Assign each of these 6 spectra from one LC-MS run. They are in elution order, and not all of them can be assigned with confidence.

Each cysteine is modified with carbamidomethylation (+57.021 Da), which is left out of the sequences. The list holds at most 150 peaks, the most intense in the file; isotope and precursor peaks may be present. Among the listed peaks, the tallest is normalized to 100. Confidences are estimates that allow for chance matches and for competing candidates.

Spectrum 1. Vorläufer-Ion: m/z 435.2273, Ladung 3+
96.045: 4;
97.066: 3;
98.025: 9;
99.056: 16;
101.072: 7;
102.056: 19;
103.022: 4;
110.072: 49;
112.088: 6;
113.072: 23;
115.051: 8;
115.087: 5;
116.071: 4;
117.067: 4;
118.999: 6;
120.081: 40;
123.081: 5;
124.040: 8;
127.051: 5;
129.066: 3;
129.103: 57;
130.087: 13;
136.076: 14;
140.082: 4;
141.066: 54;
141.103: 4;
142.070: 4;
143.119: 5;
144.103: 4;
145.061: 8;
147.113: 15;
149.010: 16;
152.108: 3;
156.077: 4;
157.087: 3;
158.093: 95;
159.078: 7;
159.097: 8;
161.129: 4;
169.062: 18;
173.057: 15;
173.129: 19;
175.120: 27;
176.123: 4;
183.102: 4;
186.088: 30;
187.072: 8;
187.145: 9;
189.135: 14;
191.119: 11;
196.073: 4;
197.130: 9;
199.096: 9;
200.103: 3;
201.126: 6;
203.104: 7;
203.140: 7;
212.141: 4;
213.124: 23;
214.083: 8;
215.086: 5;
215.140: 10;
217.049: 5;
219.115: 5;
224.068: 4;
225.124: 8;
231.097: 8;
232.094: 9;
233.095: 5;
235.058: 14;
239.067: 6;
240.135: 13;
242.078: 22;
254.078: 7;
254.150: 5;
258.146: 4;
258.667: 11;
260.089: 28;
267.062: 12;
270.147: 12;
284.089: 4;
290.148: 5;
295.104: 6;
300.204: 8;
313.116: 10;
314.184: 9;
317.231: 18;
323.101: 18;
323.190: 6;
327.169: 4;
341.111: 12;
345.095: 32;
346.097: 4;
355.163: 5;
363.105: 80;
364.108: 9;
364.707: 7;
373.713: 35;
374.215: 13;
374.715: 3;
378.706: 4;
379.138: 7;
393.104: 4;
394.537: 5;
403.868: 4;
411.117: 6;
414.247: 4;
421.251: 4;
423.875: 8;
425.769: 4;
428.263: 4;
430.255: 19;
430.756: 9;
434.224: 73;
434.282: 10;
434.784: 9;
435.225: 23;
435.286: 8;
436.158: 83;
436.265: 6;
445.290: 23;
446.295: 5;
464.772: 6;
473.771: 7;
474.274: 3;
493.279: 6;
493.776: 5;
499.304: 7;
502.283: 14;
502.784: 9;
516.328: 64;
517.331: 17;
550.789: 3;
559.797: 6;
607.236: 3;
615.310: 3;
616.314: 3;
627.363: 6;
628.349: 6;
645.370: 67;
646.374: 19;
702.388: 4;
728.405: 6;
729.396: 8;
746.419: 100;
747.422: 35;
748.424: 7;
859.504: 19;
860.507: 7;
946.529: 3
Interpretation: NADGSLTEAQK[Methyl]R (confidence 70%) / NADGSLTEAQKR[Methyl] (confidence 20%)
Localization is not certain.
Observed mass: 1302.660 Da
Annotation, taking the likeliest candidate: 101.07 (immonium Q); 102.06 (immonium E); 112.09 (immonium R-NH3); 117.07 (internal-GS-CO); 127.05 (internal-GS-H2O); 145.06 (internal-GS); 158.09 (a2); 159.08 (internal-AD-CO); 159.10 (a2 iso1); 169.06 (b2-NH3); 173.06 (internal-DG); 173.13 (internal-SL-CO); 175.12 (y1); 176.12 (y1 iso1); 186.09 (b2); 187.07 (internal-AD); 187.15 (internal-LT-CO); 197.13 (internal-LT-H2O); 200.10 (internal-AQ); 201.13 (internal-SL); 203.10 (internal-TE-CO); 215.14 (internal-LT); 231.10 (internal-TE); 240.14 (internal-GSL-H2O); 242.08 (internal-DGS-H2O); 258.15 (internal-GSL); 258.67 (y4^2); 260.09 (internal-DGS); 284.09 (b3-NH3); 300.20 (y2-NH3); 314.18 (y5-H2O^2); 317.23 (y2); 323.19 (y5^2); 341.11 (b4-NH3); 364.71 (y6-H2O^2); 373.71 (y6^2); 374.22 (y6^2 iso1); 374.72 (y6^2 iso2); 421.25 (y7-H2O^2); 428.26 (y3-NH3); 430.26 (y7^2); 430.76 (y7^2 iso1); 435.23 (parent^3); 445.29 (y3); 446.30 (y3 iso1); 473.77 (y8^2); 474.27 (y8^2 iso1); 493.28 (y9-H2O^2); 493.78 (y9-H2O^2 iso1); 499.30 (y4-NH3); 502.28 (y9^2); 502.78 (y9^2 iso1); 516.33 (y4); 517.33 (y4 iso1); 550.79 (y10-H2O^2); 559.80 (y10^2); 627.36 (y5-H2O); 628.35 (y5-NH3); 645.37 (y5); 646.37 (y5 iso1); 728.41 (y6-H2O); 729.40 (y6-NH3); 746.42 (y6); 747.42 (y6 iso1); 748.42 (y6 iso2); 859.50 (y7); 860.51 (y7 iso1); 946.53 (y8)

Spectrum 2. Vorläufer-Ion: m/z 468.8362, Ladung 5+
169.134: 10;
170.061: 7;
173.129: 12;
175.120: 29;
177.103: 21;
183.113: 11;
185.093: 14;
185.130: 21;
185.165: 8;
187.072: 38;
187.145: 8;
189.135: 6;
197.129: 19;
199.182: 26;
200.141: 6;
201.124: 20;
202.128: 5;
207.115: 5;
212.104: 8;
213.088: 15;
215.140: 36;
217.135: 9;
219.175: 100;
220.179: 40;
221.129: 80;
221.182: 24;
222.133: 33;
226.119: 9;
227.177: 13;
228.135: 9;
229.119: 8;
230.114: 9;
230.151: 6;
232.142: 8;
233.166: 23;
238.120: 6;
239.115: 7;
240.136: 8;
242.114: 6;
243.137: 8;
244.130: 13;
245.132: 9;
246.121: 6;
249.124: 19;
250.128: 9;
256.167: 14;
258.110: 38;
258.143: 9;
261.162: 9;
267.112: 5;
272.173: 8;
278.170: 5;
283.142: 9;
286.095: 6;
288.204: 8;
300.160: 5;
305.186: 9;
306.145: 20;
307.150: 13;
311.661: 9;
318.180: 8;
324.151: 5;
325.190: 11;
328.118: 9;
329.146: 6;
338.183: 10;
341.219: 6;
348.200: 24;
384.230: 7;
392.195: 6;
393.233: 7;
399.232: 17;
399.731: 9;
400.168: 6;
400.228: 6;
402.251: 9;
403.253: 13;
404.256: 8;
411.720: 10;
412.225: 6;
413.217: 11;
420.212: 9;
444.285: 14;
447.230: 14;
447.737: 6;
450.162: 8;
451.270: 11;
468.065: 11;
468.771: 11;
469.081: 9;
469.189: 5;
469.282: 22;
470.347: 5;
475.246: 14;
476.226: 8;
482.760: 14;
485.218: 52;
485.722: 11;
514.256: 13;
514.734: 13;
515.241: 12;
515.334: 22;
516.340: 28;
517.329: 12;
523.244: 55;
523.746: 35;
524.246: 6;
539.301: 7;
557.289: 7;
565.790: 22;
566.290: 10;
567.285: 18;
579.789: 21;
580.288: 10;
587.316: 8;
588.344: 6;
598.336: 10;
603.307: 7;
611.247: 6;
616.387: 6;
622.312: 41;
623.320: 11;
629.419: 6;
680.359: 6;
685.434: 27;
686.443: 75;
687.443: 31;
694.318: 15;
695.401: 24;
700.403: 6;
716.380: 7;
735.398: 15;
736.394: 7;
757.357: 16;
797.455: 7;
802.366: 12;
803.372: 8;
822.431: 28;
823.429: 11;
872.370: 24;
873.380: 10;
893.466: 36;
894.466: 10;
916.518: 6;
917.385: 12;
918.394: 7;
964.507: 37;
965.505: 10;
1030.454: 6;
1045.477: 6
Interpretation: KN[Deamidated]GLTMHFDIIVPDDQTHEK as its M+1 isotope (confidence 35%) / something unlisted (confidence 65%)
Observed mass: 2339.145 Da (M+1 peak)
Annotation: 207.12 (y3^2); 226.12 (b2-H2O); 244.13 (b2); 249.12 (y4-NH3^2); 258.14 (b5^2); 283.14 (b3-H2O); 392.20 (b7^2); 413.22 (y3); 485.22 (y8^2); 485.72 (y8^2 iso1); 514.26 (y4); 514.73 (b9-NH3^2); 515.24 (b9-NH3^2 iso1); 523.24 (b9^2); 523.75 (b9^2 iso1); 524.25 (b9^2 iso2); 579.79 (b10^2); 580.29 (b10^2 iso1); 757.36 (y6); 872.37 (y7); 873.38 (y7 iso1); 1045.48 (b9)

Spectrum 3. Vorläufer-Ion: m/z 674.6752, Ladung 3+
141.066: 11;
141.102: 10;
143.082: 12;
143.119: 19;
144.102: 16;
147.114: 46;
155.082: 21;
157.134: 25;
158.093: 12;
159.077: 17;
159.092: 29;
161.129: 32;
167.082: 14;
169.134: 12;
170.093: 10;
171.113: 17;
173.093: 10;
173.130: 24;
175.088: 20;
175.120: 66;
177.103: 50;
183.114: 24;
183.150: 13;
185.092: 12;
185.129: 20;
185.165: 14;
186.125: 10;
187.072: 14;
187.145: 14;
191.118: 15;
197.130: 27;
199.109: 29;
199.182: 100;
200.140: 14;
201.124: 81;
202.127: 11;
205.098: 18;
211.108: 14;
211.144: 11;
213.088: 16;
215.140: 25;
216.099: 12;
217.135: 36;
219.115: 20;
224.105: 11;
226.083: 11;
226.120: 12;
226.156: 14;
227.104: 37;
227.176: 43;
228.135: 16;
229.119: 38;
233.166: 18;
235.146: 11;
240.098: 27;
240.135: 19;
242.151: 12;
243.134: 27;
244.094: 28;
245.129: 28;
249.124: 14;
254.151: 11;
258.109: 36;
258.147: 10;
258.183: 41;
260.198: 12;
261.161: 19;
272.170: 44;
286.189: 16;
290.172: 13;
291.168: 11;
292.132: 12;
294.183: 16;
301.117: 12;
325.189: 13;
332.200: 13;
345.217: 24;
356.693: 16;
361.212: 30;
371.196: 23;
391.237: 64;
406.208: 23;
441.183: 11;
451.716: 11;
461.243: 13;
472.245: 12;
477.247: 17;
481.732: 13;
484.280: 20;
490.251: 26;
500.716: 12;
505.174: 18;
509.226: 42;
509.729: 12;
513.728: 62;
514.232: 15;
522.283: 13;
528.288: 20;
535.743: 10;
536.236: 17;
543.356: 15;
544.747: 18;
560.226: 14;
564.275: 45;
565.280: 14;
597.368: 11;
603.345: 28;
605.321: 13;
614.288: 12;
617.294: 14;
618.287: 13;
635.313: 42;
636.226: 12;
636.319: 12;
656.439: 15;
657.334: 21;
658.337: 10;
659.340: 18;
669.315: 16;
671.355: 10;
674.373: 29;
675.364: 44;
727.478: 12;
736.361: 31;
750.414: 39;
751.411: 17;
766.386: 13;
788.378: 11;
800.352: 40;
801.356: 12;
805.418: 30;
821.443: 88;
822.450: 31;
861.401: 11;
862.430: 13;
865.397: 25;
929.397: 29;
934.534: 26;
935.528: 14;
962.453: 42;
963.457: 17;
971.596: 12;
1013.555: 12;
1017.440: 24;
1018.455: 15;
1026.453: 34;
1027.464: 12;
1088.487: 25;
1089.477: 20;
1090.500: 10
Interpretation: RKNEEMNDAIAFLEAE[Methyl]K (confidence 50%) / RKNEEMNDAIAFLEAEK[Methyl] (confidence 40%)
Localization is not certain.
Observed mass: 2021.004 Da
Annotation, taking the likeliest candidate: 147.11 (y1); 191.12 (b3-H2O^2); 290.17 (y2); 361.21 (y3); 451.72 (b7^2); 472.25 (y4-H2O); 490.25 (y4); 500.72 (b8-NH3^2); 509.23 (b8^2); 509.73 (b8^2 iso1); 528.29 (b4); 535.74 (b9-H2O^2); 536.24 (b9-NH3^2); 544.75 (b9^2); 603.35 (y5); 657.33 (b5); 658.34 (b5 iso1); 750.41 (y6); 751.41 (y6 iso1); 788.38 (b6); 821.44 (y7); 822.45 (y7 iso1); 934.53 (y8); 1017.44 (b8); 1088.49 (b9)

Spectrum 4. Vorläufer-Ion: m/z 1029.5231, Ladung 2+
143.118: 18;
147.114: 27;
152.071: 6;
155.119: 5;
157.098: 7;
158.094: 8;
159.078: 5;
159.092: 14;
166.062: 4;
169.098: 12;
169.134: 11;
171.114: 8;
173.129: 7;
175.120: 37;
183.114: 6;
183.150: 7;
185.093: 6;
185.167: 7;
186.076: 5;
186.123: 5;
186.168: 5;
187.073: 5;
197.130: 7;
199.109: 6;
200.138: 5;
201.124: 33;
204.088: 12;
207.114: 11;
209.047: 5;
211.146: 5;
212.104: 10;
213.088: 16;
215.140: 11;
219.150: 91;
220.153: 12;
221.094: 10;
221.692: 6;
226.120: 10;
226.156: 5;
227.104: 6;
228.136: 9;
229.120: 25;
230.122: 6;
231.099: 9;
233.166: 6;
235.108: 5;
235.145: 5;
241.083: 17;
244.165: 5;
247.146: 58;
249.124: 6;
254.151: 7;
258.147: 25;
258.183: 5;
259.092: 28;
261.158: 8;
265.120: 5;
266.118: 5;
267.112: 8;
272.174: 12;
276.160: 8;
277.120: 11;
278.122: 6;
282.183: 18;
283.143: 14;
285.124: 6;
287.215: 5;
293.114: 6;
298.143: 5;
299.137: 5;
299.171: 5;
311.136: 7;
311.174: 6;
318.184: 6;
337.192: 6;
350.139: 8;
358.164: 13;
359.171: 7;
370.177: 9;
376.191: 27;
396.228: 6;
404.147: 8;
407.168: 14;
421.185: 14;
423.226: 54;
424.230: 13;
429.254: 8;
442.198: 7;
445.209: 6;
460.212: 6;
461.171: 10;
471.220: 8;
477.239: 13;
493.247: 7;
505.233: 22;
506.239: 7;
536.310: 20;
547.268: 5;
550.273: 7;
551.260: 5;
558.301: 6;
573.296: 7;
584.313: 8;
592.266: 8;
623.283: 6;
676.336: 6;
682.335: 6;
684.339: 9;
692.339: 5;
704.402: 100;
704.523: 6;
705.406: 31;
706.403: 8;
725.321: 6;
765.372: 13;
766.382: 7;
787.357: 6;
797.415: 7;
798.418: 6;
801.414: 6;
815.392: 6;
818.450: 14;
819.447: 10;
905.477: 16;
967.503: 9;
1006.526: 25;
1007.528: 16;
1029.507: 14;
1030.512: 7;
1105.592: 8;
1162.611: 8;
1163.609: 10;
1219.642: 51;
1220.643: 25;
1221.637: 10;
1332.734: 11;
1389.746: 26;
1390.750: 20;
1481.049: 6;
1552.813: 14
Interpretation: FVEEYGLGGVTSNPAIFEK as its M+1 isotope (confidence 99%)
PTMs: none
Intensity explained: 65%
Observed mass: 2057.032 Da (M+1 peak)
Annotation: 143.12 (internal-GL-CO); 147.11 (y1); 157.10 (internal-GV); 169.10 (internal-PA); 171.11 (internal-GL); 173.13 (internal-VT-CO); 183.11 (internal-VT-H2O); 201.12 (internal-VT); 212.10 (internal-NP); 219.15 (a2); 220.15 (a2 iso1); 221.09 (internal-YG); 228.14 (internal-GLG); 229.12 (internal-VE); 230.12 (internal-VE iso1); 231.10 (internal-EE-CO); 241.08 (internal-EE-H2O); 247.15 (b2); 249.12 (internal-FE-CO); 258.15 (y2-H2O); 259.09 (internal-EE); 265.12 (internal-EY-CO); 276.16 (y2); 277.12 (internal-FE); 282.18 (internal-PAI); 283.14 (internal-NPA); 293.11 (internal-EY); 299.14 (internal-SNP); 350.14 (internal-EYG); 358.16 (internal-VEE); 370.18 (internal-SNPA); 376.19 (b3); 396.23 (internal-NPAI); 423.23 (y3); 424.23 (y3 iso1); 429.25 (internal-PAIF); 477.24 (a4); 505.23 (b4); 506.24 (b4 iso1); 536.31 (y4); 573.30 (y11-NH3^2); 704.40 (y6); 705.41 (y6 iso1); 706.40 (y6 iso2); 725.32 (b6); 801.41 (y7-NH3); 818.45 (y7); 819.45 (y7 iso1); 905.48 (y8); 1006.53 (y9); 1007.53 (y9 iso1); 1105.59 (y10); 1162.61 (y11); 1163.61 (y11 iso1); 1219.64 (y12); 1220.64 (y12 iso1); 1221.64 (y12 iso2); 1332.73 (y13); 1389.75 (y14); 1390.75 (y14 iso1); 1552.81 (y15)

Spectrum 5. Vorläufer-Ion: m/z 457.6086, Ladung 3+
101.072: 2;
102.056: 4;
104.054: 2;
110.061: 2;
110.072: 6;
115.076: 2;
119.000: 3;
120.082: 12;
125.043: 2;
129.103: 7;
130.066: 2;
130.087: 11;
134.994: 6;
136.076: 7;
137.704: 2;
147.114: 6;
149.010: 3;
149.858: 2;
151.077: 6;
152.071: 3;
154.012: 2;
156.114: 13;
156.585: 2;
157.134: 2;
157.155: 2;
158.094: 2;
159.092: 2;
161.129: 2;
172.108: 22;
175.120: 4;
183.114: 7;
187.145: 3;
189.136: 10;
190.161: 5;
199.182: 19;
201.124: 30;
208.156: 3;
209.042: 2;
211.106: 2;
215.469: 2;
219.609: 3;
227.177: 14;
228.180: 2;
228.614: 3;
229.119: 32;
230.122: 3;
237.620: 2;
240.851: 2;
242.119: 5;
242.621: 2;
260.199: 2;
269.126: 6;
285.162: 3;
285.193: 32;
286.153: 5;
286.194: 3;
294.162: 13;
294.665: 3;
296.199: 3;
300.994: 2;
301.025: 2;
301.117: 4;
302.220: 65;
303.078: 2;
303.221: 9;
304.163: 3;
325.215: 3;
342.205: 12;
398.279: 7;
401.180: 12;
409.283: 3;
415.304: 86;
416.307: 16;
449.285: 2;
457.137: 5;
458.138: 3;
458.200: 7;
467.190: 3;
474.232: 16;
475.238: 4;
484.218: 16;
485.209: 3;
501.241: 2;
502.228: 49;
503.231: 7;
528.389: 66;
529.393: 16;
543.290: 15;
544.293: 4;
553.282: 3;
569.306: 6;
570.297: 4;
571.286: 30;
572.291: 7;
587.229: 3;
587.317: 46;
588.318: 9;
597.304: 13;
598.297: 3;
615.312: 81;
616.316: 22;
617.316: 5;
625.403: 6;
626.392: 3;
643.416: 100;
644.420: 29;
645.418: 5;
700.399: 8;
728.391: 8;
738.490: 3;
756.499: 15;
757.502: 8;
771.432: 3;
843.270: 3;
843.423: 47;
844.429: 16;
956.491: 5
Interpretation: ERDTLLDLILR[Methyl] (confidence 90%)
PTMs: methylation on R11
Error: +8.1 ppm
Intensity explained: 76%
Observed mass: 1369.804 Da
Annotation: 102.06 (a1); 172.11 (y1-NH3); 189.14 (y1); 199.18 (internal-LL-CO); 201.12 (internal-LD-CO); 208.16 (y3^2); 227.18 (internal-LL); 228.18 (internal-LL iso1); 229.12 (internal-LD); 230.12 (internal-LD iso1); 269.13 (b2-NH3); 285.19 (y2-NH3); 286.15 (b2); 286.19 (y2-NH3 iso1); 302.22 (y2); 303.22 (y2 iso1); 342.21 (internal-LLD); 398.28 (y3-NH3); 401.18 (b3); 415.30 (y3); 416.31 (y3 iso1); 474.23 (a4); 475.24 (a4 iso1); 484.22 (b4-H2O); 502.23 (b4); 503.23 (b4 iso1); 528.39 (y4); 529.39 (y4 iso1); 587.32 (a5); 588.32 (a5 iso1); 597.30 (b5-H2O); 615.31 (b5); 616.32 (b5 iso1); 617.32 (b5 iso2); 625.40 (y5-H2O); 626.39 (y5-NH3); 643.42 (y5); 644.42 (y5 iso1); 645.42 (y5 iso2); 700.40 (a6); 728.39 (b6); 738.49 (y6-H2O); 756.50 (y6); 757.50 (y6 iso1); 843.42 (b7); 844.43 (b7 iso1)

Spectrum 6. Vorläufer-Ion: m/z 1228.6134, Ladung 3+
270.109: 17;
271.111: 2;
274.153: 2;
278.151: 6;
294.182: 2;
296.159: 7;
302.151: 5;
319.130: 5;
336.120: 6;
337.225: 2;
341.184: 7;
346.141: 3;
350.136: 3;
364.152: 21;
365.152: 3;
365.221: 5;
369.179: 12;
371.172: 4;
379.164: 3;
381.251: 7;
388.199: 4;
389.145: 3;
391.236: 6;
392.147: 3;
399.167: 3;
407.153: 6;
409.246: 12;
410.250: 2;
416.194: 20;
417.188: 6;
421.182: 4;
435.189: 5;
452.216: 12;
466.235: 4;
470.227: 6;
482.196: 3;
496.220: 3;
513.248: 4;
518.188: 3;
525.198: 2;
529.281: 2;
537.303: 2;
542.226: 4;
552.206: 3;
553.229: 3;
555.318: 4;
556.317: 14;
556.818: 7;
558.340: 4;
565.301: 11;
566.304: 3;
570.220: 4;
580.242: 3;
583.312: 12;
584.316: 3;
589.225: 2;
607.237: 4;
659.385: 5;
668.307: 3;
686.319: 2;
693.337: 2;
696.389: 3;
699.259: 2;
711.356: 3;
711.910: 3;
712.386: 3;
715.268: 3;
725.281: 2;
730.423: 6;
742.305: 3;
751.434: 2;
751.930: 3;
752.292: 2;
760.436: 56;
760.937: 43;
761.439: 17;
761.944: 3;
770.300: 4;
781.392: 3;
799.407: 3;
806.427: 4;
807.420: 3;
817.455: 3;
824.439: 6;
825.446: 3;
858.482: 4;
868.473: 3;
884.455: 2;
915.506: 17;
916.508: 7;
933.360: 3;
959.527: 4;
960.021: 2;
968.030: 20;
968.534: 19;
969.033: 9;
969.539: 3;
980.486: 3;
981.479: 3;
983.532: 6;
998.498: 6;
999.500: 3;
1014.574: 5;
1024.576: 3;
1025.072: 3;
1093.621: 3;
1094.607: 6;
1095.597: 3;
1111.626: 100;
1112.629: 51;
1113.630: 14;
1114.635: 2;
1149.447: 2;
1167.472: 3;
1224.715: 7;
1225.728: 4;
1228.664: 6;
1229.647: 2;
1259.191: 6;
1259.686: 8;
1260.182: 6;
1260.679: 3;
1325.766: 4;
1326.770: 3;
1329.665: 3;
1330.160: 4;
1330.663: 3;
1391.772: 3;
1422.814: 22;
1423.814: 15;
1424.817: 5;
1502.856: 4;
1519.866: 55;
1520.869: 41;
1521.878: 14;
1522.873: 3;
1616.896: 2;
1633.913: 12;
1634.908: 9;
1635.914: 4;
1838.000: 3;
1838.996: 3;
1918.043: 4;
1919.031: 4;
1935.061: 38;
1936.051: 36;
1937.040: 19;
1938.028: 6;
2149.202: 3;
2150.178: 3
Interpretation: AEYAN[Deamidated]GYYSFPGDVTLPGFNPPTIPVGGAATGTRPK (confidence 95%)
PTMs: deamidation on N5
Error: +6.5 ppm
Intensity explained: 79%
Observed mass: 3682.818 Da
Annotation: 270.11 (internal-PGD); 271.11 (internal-PGD iso1); 302.15 (internal-FPG); 336.12 (internal-N[Deamidated]GY); 346.14 (b3-H2O); 350.14 (internal-YAN[Deamidated]); 364.15 (b3); 365.15 (b3 iso1); 369.18 (internal-PGDV); 409.25 (internal-PPTI); 410.25 (internal-PPTI iso1); 416.19 (internal-PGFN); 435.19 (b4); 470.23 (internal-PGDVT); 513.25 (internal-PGFNP); 556.32 (y12^2); 556.82 (y12^2 iso1); 558.34 (y5); 583.31 (internal-PGDVTL); 584.32 (internal-PGDVTL iso1); 589.23 (b6-H2O); 607.24 (b6); 659.39 (y6); 711.91 (y15^2); 730.42 (y7); 742.31 (a7); 751.43 (y16-H2O^2); 751.93 (y16-NH3^2); 752.29 (b7-H2O); 760.44 (y16^2); 760.94 (y16^2 iso1); 761.44 (y16^2 iso2); 761.94 (y16^2 iso3); 770.30 (b7); 817.46 (y17^2); 858.48 (y9); 915.51 (y10); 916.51 (y10 iso1); 933.36 (b8); 959.53 (y20-NH3^2); 960.02 (y20-NH3^2 iso1); 968.03 (y20^2); 968.53 (y20^2 iso1); 969.03 (y20^2 iso2); 969.54 (y20^2 iso3); 1014.57 (y11); 1024.58 (y21^2); 1025.07 (y21^2 iso1); 1093.62 (y12-H2O); 1094.61 (y12-NH3); 1111.63 (y12); 1112.63 (y12 iso1); 1113.63 (y12 iso2); 1114.64 (y12 iso3); 1149.45 (b10-H2O); 1167.47 (b10); 1224.72 (y13); 1225.73 (y13 iso1); 1259.19 (y26^2); 1259.69 (y26^2 iso1); 1260.18 (y26^2 iso2); 1260.68 (y26^2 iso3); 1325.77 (y14); 1326.77 (y14 iso1); 1422.81 (y15); 1423.81 (y15 iso1); 1424.82 (y15 iso2); 1502.86 (y16-NH3); 1519.87 (y16); 1520.87 (y16 iso1); 1521.88 (y16 iso2); 1522.87 (y16 iso3); 1616.90 (y17-NH3); 1633.91 (y17); 1634.91 (y17 iso1); 1635.91 (y17 iso2); 1838.00 (y19); 1839.00 (y19 iso1); 1918.04 (y20-NH3); 1919.03 (y20-NH3 iso1); 1935.06 (y20); 1936.05 (y20 iso1); 1937.04 (y20 iso2); 1938.03 (y20 iso3); 2149.20 (y22)

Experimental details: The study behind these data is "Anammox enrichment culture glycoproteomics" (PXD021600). The study covers Candidatus Kuenenia stuttgartensis and Candidatus Brocadia sapporoensis. Recorded for this sample: material: enrichment culture biomass. For digestion, trypsin was used. Instrument: Q Exactive (fragmentation by HCD).